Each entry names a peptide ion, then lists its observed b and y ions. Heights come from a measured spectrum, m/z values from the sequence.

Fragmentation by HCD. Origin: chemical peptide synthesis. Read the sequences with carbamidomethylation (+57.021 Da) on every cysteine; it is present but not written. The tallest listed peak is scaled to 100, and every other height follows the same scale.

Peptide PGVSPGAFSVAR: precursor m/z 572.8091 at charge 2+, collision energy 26
155.081 39 b(2)
175.119 7 y(1)
246.156 2 y(2)
254.150 44 b(3)
341.182 59 b(4)
345.224 1 y(3)
402.722 16 y(8)^2
432.257 2 y(4)
438.235 5 b(5)
446.238 17 y(9)^2
495.256 3 b(6)
566.293 8 b(7)
579.325 7 y(5)
650.362 4 y(6)
707.383 12 y(7)
713.362 2 b(8)
800.394 2 b(9)
804.436 100 y(8)
891.468 48 y(9)
990.537 7 y(10)
1047.558 14 y(11)

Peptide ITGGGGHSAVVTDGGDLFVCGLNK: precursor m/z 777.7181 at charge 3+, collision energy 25
147.113 4 y(1)
215.139 24 b(2)
261.156 21 y(2)
296.150 1 y(5)^2
329.182 1 b(4)
345.684 1 y(6)^2
369.680 2 b(9)^2
374.240 4 y(3)
419.214 13 b(10)^2
419.218 13 y(7)^2
431.261 20 y(4)
468.749 7 b(11)^2
475.760 5 y(8)^2
519.272 7 b(12)^2
533.273 1 y(9)^2
561.784 1 y(10)^2
576.786 12 b(13)^2
580.284 2 b(7)
590.295 2 y(11)^2
591.292 50 y(5)
605.297 7 b(14)^2
633.807 5 b(15)^2
647.808 2 y(12)^2
667.316 2 b(8)
690.360 60 y(6)
691.321 60 b(16)^2
698.332 11 y(13)^2
738.353 7 b(9)
747.863 20 b(17)^2
747.867 20 y(14)^2
821.397 8 b(18)^2
837.421 100 b(10)
837.429 100 y(7)
870.931 3 b(19)^2
936.490 31 b(11)
950.513 16 y(8)
950.947 1 b(20)^2
979.457 1 b(21)^2
1030.497 1 y(21)^2
1037.537 7 b(12)
1059.008 18 y(22)^2
1065.540 10 y(9)
1109.531 8 y(23)^2
1122.561 10 y(10)
1152.564 5 b(13)
1179.583 16 y(11)
1209.586 3 b(14)
1266.607 2 b(15)
1294.610 13 y(12)
1381.634 10 b(16)
1395.657 10 y(13)
1494.718 6 b(17)
1494.726 6 y(14)

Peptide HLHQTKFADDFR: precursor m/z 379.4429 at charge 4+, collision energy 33
161.597 1 y(2)^2
175.119 19 y(1)
194.608 13 b(3)^2
219.111 2 y(3)^2
251.150 23 b(2)
258.638 5 b(4)^2
298.164 1 b(7)^3
300.152 3 y(7)^3
309.161 3 b(5)^2
321.843 1 b(8)^3
322.187 100 y(2)
373.209 4 b(6)^2
388.209 6 b(3)
422.207 1 y(10)^3
437.214 24 y(3)
446.743 3 b(7)^2
449.725 1 y(7)^2
482.262 3 b(8)^2
516.268 2 b(4)
539.775 1 b(9)^2
552.241 17 y(4)
617.315 4 b(5)
623.278 13 y(5)
745.410 1 b(6)
770.347 12 y(6)
898.442 2 y(7)
999.489 1 y(8)

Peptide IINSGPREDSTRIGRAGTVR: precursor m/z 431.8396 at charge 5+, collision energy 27
175.119 5 y(1)
227.175 15 b(2)
358.712 2 y(7)^2
362.888 1 y(10)^3
375.235 1 y(3)
391.899 100 y(11)^3
415.254 4 y(8)^2
430.241 16 y(12)^3
432.257 12 y(4)
473.255 2 y(13)^3
503.294 3 y(5)
576.647 5 y(16)^3
594.319 1 b(17)^3
605.658 7 y(17)^3
643.672 7 y(18)^3

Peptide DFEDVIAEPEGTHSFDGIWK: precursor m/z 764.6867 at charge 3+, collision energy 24
147.113 6 y(1)
263.103 26 b(2)
333.192 8 y(2)
392.145 17 b(3)
503.298 4 y(4)
507.172 40 b(4)
606.241 30 b(5)
687.328 68 y(12)^2
719.325 9 b(6)
751.849 19 y(13)^2
787.368 81 y(14)^2
790.362 4 b(7)
843.910 100 y(15)^2
852.425 5 y(7)
893.444 18 y(16)^2
950.957 27 y(17)^2
1015.479 17 y(18)^2
1090.532 5 y(9)
1373.648 9 y(12)

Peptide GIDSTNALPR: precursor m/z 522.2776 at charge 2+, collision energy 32
171.113 30 b(2)
175.119 6 y(1)
272.172 34 y(2)
285.672 1 y(5)^2
286.140 11 b(3)
336.195 1 y(6)^2
373.172 2 b(4)
385.256 14 y(3)
456.293 17 y(4)
570.336 31 y(5)
659.299 1 b(7)
671.383 23 y(6)
758.416 40 y(7)
873.442 100 y(8)

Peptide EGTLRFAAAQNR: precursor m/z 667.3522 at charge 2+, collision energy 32
175.119 42 y(1)
187.071 4 b(2)
288.119 16 b(3)
289.162 7 y(2)
488.258 16 y(4)
523.275 6 b(10)^2
523.796 10 y(9)^2
557.304 16 b(5)
559.295 35 y(5)
602.831 100 y(11)^2
630.332 48 y(6)
775.410 8 b(7)
777.400 76 y(7)
846.447 17 b(8)
917.484 37 b(9)
1045.542 16 b(10)
1159.585 16 b(11)

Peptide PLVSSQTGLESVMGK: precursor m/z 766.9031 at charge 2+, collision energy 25
147.113 14 y(1)
204.134 24 y(2)
211.144 100 b(2)
310.213 51 b(3)
335.175 25 y(3)
397.245 22 b(4)
434.243 6 y(4)
484.277 6 b(5)
521.275 18 y(5)
612.335 11 b(6)
650.318 13 y(6)
661.835 17 y(13)^2
713.383 11 b(7)
718.377 8 y(14)^2
763.402 6 y(7)
820.423 28 y(8)
883.488 5 b(9)
921.471 31 y(9)
1012.531 9 b(10)
1049.530 17 y(10)
1136.562 24 y(11)
1198.631 4 b(12)
1223.594 67 y(12)
1322.662 42 y(13)
1329.672 6 b(13)
1435.746 4 y(14)

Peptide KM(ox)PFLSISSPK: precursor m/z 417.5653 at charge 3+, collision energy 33
147.113 16 y(1)
244.166 100 y(2)
266.160 1 y(5)^2
276.138 12 b(2)
331.198 21 y(3)
360.691 1 b(6)^2
373.190 5 b(3)
418.230 71 y(4)
520.259 37 b(4)
531.314 22 y(5)
618.346 55 y(6)
633.343 7 b(5)
720.375 5 b(6)
731.430 3 y(7)

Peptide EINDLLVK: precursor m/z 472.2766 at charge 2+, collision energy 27
147.113 84 y(1)
236.678 1 y(4)^2
243.134 14 b(2)
246.181 64 y(2)
351.213 14 y(6)^2
357.177 1 b(3)
359.265 44 y(3)
407.755 5 y(7)^2
472.204 1 b(4)
472.349 33 y(4)
585.288 1 b(5)
587.376 35 y(5)
698.372 1 b(6)
701.419 100 y(6)
814.503 3 y(7)

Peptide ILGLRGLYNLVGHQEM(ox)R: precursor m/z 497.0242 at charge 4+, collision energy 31
175.119 3 y(1)
227.175 12 b(2)
284.197 1 b(3)
322.154 7 y(2)
358.661 13 y(5)^2
387.172 12 y(6)^2
436.706 12 y(7)^2
451.197 4 y(3)
493.248 4 y(8)^2
500.801 3 b(9)^2
550.269 4 y(9)^2
567.967 1 y(14)^3
579.255 13 y(4)
586.974 100 y(15)^3
604.326 7 b(16)^3
610.404 1 b(6)
624.668 63 y(16)^3
631.801 2 y(10)^2
716.314 6 y(5)
716.854 1 y(12)^2
723.488 1 b(7)
773.336 37 y(6)
872.404 9 y(7)
886.551 1 b(8)
985.488 1 y(8)
1000.594 9 b(9)

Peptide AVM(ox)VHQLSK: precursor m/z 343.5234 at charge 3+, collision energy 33
147.113 75 y(1)
171.113 37 b(2)
234.145 87 y(2)
306.677 63 y(5)^2
318.148 8 b(3)
347.229 24 y(3)
356.211 17 y(6)^2
429.729 20 y(7)^2
475.287 45 y(4)
479.263 5 y(8)^2
612.346 100 y(5)
711.415 31 y(6)
858.450 5 y(7)

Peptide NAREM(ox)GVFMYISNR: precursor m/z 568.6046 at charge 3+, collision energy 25
175.119 6 y(1)
289.162 5 y(2)
326.674 6 y(5)^2
338.148 8 b(6)^2
342.188 2 b(3)
376.194 46 y(3)
387.682 14 b(7)^2
392.195 7 y(6)^2
461.216 18 b(8)^2
465.729 9 y(7)^2
489.278 63 y(4)
526.736 8 b(9)^2
608.268 2 b(10)^2
618.266 6 b(5)
652.341 100 y(5)
675.288 19 b(6)
759.863 2 y(12)^2
774.356 57 b(7)
783.382 44 y(6)
795.382 2 y(13)^2
921.425 44 b(8)
930.450 57 y(7)
1052.465 21 b(9)
1215.529 7 b(10)

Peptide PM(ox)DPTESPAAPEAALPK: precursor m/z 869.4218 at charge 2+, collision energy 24
244.166 100 y(2)
245.095 40 b(2)
357.250 19 y(3)
360.122 80 b(3)
499.324 10 y(5)
687.265 38 b(6)
689.864 17 y(14)^2
725.419 53 y(7)
747.378 13 y(15)^2
774.297 49 b(7)
796.456 9 y(8)
942.387 10 b(9)
964.546 82 y(10)
1013.424 43 b(10)
1051.578 55 y(11)
1281.668 9 y(13)
1378.721 63 y(14)
1493.748 33 y(15)
1494.678 47 b(15)